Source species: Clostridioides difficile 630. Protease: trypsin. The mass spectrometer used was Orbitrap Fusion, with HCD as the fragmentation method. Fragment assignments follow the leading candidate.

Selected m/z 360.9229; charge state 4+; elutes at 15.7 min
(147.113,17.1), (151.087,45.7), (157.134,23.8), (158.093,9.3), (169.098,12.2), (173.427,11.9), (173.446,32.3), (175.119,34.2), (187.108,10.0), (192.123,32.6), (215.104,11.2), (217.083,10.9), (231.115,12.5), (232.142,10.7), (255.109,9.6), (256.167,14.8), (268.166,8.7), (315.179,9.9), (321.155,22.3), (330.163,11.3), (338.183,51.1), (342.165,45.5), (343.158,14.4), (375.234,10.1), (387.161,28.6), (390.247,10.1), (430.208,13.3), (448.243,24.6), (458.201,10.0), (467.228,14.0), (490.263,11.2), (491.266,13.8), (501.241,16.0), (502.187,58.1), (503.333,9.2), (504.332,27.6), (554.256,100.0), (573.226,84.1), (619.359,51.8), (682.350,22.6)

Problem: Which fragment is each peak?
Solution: y1-17 158.093 | y1 175.119 | y2-17 321.155 | y2 338.183 | DRD internal 387.161 | b4 430.208 | ADRD internal 458.201 | y3 467.228 | DRDD internal 502.187 | y4 554.256 | y5 682.350

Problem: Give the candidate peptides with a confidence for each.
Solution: SADRDDVKSEYR
Conf.: very high

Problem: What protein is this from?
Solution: Multiprotein-complex assembly TPR repeat-containing protein (CD630_21230, Q185R2), residues 236 to 247.

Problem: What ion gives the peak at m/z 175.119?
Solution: The m/z 175.119 peak is y1, meaning the last residue (R), charge 1+.

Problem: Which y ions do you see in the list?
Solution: y1, y2, y3, y4 and y5.